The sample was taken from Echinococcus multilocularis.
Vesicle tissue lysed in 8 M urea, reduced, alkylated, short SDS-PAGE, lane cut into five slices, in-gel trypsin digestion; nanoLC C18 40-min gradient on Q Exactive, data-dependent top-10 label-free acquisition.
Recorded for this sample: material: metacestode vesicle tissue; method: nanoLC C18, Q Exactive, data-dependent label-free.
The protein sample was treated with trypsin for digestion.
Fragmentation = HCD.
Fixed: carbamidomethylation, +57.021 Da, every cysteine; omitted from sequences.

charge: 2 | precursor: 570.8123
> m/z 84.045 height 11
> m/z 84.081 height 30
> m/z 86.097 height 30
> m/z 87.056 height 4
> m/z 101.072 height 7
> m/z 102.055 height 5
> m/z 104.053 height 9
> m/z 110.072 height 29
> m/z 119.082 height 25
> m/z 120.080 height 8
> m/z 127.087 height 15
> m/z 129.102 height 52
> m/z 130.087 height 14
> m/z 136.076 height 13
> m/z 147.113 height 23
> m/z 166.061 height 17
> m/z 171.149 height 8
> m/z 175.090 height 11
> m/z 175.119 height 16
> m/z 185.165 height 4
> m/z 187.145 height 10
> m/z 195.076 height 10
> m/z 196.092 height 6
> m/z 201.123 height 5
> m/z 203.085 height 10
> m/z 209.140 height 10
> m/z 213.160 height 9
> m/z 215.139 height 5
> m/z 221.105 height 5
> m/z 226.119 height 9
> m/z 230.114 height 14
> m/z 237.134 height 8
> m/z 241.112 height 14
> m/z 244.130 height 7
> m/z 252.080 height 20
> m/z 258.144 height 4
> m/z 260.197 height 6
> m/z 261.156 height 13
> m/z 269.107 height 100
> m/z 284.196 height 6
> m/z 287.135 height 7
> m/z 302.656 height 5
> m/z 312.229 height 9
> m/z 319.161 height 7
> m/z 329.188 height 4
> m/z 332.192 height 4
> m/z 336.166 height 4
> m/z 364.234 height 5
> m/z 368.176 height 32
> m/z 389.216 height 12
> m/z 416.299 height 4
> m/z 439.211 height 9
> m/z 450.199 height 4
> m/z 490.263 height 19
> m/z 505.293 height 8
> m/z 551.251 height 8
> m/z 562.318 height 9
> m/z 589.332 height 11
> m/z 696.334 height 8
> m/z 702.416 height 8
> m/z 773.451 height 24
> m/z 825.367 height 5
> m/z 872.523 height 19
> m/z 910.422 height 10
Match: MHVAIVTGANK
Assignment confidence: confident
Other candidates: n/a
Calculated monoisotopic mass: 1139.6121 Da | Error: -1.8 ppm | Explained intensity: 63% | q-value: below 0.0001 | Protein match: carbonyl reductase (NADPH) (EmuJ_000113500, A0A087VYH2) | Residues: 1-11 | Measured neutral mass: 1139.610 Da | Order not fixed by the main ion series: none
Labelled peaks:
- b2, 269.107
- y1-18, 129.102
- b3, 368.176
- imm(K-17), 84.081
- imm(L/I), 86.097
- imm(H), 110.072
- y8, 773.451
- y1, 147.113
- y9, 872.523
- y5, 490.263
- a2, 241.112
- y1-17, 130.087
- internal TGA, 230.114
- y2, 261.156
- y4, 389.216
- y6, 589.332
- internal HV-28, 209.140
- imm(M), 104.053
- internal IV, 213.160
- b4, 439.211
- y10^2, 505.293
- y7, 702.416
- internal HV, 237.134
- y2-17, 244.130
- internal VAI, 284.196
- internal VT, 201.123
- imm(N), 87.056
- internal VTG, 258.144
- internal IV-28, 185.165
- y3, 332.192